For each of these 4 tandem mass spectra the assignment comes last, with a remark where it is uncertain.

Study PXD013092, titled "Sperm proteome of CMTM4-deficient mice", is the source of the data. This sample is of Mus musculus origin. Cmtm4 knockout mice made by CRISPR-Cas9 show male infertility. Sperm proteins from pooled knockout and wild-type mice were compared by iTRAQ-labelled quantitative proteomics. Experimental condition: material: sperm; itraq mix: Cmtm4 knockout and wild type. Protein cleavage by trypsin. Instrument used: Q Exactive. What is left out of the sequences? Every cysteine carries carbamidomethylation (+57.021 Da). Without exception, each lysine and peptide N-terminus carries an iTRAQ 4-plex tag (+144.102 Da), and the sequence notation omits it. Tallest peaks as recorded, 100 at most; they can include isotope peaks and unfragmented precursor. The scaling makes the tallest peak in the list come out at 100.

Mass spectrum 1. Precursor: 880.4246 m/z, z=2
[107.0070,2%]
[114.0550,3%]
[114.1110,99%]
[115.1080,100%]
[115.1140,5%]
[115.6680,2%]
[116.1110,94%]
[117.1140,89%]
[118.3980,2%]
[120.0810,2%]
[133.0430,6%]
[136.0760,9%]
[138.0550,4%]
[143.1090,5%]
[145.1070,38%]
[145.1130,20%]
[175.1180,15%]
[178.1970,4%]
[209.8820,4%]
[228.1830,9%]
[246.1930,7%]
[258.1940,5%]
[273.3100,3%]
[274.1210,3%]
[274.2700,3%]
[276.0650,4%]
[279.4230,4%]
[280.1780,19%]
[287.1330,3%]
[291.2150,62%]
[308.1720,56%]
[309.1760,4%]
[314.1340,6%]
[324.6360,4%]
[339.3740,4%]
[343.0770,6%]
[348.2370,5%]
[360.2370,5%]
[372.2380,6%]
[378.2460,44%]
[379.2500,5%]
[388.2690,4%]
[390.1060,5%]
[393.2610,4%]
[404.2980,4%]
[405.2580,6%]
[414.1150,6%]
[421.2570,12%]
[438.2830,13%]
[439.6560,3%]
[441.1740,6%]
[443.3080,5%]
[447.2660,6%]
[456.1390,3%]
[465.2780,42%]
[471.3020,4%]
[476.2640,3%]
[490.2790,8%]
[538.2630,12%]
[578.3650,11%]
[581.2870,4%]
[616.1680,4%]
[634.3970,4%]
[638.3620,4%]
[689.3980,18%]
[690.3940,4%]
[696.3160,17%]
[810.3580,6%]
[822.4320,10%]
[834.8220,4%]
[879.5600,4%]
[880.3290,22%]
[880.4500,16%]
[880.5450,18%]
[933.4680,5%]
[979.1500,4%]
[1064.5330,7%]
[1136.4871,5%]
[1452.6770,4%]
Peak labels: reporter 114.11, reporter 115.11, reporter 115.11, reporter 116.11, reporter 117.11, imm. C(cam) 133.04, imm. Y 136.08, int. IC 274.12, int. CD 276.07, a1 280.18, y1 291.22, b1 308.17, b1 isotope 309.18, y2-H2O 360.24, y2 378.25, y2 isotope 379.25, int. CDN 390.11, a2 393.26, b2 421.26, y3-H2O 447.27, y3 465.28, y4 578.37, b3 581.29, y5-H2O 689.40, b4 696.32, b5 810.36, y6 822.43, y7-NH3 933.47, y8 1064.53, y11 1452.68
Rank 1: YICDNQDT(+27.99)ISSK
Match probability: 90%
Formula: C68[13C]6H118N18[15N]2O27S | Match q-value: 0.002 | Precursor neutral mass: 1758.835 Da

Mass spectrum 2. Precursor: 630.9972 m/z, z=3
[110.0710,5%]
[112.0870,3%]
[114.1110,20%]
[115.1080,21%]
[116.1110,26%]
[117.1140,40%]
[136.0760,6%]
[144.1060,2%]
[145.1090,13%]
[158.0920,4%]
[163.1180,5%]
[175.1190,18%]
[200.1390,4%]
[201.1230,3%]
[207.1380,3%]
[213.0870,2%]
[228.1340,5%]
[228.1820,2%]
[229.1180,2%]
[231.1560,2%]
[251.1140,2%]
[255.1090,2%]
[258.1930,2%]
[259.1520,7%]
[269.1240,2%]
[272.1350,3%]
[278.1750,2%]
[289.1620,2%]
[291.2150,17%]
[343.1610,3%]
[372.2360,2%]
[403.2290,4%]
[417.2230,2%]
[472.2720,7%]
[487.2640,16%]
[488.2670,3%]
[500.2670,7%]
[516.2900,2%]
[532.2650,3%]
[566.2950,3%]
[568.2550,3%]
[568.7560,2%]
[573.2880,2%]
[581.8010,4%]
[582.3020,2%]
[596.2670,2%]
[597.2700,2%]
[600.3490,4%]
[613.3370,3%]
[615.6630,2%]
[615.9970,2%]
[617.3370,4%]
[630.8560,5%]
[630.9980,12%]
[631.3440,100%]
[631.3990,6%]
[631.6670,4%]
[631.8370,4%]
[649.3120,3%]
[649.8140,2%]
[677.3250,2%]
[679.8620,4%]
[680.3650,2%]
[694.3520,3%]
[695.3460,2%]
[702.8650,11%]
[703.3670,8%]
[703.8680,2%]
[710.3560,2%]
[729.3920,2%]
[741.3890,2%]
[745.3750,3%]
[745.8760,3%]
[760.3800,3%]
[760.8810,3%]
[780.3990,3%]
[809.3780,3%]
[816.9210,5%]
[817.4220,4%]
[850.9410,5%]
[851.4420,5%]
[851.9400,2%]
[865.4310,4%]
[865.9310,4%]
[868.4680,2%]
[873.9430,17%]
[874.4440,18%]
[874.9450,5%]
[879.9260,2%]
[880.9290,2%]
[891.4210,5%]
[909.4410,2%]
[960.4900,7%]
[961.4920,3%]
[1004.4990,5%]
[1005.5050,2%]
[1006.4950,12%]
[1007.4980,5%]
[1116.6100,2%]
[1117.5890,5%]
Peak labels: imm. R-NH3 112.09, reporter 114.11, reporter 115.11, reporter 116.11, reporter 117.11, imm. Y 136.08, whole tag 145.11, y1-NH3 158.09, y1 175.12, a1 231.16, b1 259.15, y2-NH3 272.14, y2 289.16, b2 372.24, b3 487.26, b3 isotope 488.27, y4 516.29, y9-NH3²⁺ 573.29, y9²⁺ 581.80, y9²⁺ isotope 582.30, b4 600.35, y5 617.34, prec³⁺ 631.00, y11-NH3²⁺ 694.35, y11²⁺ 702.87, y11²⁺ isotope 703.37, y11²⁺ 2nd isotope 703.87, b5 729.39, b11²⁺ 745.38, b11²⁺ isotope 745.88, y12²⁺ 760.38, y12²⁺ isotope 760.88, y6 780.40, y13²⁺ 816.92, y13²⁺ isotope 817.42, b6-NH3 868.47, y7 909.44, y8 1006.50, y8 isotope 1007.50
Rank 1: NLDIERPT(+27.99)YTNLNR
Match probability: 90%
Formula: C78[13C]3H131N24[15N]O27 | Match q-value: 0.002 | Precursor neutral mass: 1889.970 Da

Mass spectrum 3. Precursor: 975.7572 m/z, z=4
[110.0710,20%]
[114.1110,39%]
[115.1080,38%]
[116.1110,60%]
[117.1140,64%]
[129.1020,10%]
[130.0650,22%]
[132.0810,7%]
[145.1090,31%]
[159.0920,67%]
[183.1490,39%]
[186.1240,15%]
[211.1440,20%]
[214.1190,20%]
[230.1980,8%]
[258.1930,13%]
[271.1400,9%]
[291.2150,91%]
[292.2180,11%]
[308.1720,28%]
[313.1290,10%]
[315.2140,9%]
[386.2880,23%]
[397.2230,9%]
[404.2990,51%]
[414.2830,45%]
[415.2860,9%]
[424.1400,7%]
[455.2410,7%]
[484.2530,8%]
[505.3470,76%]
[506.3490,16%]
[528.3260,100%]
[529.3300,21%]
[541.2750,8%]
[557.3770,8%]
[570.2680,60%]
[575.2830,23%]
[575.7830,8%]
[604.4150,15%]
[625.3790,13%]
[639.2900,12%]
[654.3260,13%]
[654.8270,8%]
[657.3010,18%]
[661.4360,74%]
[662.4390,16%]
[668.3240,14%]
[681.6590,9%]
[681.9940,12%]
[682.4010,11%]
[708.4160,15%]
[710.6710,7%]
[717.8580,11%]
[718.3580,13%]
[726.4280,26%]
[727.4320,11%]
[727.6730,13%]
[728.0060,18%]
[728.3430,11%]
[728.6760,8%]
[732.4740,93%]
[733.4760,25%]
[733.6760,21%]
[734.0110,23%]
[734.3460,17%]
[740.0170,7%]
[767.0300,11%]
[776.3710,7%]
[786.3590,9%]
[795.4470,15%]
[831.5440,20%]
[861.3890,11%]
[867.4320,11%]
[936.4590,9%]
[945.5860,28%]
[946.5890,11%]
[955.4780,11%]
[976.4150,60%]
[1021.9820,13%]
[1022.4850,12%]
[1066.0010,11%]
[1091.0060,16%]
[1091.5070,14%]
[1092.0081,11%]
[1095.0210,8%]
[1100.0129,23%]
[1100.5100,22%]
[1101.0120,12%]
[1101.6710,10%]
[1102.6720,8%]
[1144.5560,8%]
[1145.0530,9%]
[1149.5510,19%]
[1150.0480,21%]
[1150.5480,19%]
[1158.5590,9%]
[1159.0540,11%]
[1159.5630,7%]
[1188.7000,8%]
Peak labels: imm. H 110.07, reporter 114.11, reporter 115.11, reporter 116.11, reporter 117.11, whole tag 145.11, imm. W 159.09, int. PI-CO 183.15, int. VN-CO 186.12, int. PI 211.14, int. VN 214.12, a1 230.20, b1 258.19, int. GVN 271.14, y1 291.22, y1 isotope 292.22, b2 315.21, a3 386.29, int. PIW 397.22, y2 404.30, b3 414.28, b3 isotope 415.29, int. S(-18.01)CHG 424.14, int. PIWS 484.25, y3 505.35, y3 isotope 506.35, b4 528.33, b4 isotope 529.33, int. PIWSG 541.28, b10²⁺ 575.28, b10²⁺ isotope 575.78, y4 604.42, b5 625.38, y5 661.44, y5 isotope 662.44, b11²⁺ 668.32, b18³⁺ 681.66, b18³⁺ isotope 681.99, b6-H2O 708.42, b19³⁺ 710.67, b12²⁺ 717.86, b12²⁺ isotope 718.36, b6 726.43, b6 isotope 727.43, y6 732.47, y6 isotope 733.48, b7 795.45, y7 831.54, b15²⁺ 867.43, y8 945.59, y8 isotope 946.59, b8 955.48, b18²⁺ 1021.98, b18²⁺ isotope 1022.49, b20-H2O²⁺ 1100.01, b20-H2O²⁺ isotope 1100.51, b20-H2O²⁺ 2nd isotope 1101.01, y10 1101.67, y10 isotope 1102.67, b10 1149.55, b10 isotope 1150.55, b21²⁺ 1158.56, b21²⁺ isotope 1159.05, b21²⁺ 2nd isotope 1159.56, y11 1188.70
Rank 1: LGVNPTS(-18.01)CHGWVLGEHGDSSVPIWSGVNVAGVTLK
Match probability: 80%
Close rivals: LGVNPT(-18.01)SCHGWVLGEHGDSSVPIWSGVNVAGVTLK (5%)
Precursor neutral mass: 3899.000 Da

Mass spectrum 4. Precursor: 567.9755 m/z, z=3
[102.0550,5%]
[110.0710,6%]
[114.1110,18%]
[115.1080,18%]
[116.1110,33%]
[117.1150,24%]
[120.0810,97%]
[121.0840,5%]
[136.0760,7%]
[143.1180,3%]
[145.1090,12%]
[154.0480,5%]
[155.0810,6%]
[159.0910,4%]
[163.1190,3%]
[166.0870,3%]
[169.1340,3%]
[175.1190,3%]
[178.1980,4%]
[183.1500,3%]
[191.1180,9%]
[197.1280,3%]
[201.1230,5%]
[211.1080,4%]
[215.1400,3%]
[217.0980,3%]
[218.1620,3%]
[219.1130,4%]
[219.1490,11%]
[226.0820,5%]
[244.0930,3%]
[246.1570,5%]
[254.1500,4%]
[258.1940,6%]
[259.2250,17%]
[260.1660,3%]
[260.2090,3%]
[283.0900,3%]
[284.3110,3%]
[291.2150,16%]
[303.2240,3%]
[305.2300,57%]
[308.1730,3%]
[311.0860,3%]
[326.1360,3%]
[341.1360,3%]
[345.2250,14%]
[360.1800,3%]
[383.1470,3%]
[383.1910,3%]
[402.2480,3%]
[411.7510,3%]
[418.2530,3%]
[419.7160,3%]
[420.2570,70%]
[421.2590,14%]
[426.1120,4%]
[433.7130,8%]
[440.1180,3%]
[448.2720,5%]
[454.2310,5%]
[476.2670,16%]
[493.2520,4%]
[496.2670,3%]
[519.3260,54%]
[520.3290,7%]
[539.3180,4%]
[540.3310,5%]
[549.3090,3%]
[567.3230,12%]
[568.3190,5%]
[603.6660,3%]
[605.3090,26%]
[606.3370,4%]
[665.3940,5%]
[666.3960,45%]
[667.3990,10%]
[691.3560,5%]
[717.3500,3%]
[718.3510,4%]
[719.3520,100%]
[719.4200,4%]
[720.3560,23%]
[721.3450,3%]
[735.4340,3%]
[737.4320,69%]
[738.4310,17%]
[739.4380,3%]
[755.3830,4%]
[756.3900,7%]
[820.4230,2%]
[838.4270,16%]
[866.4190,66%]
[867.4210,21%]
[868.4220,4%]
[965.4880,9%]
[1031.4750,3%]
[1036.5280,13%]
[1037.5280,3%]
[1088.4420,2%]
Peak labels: -
Rank 1: not identified
Precursor neutral mass: 1700.905 Da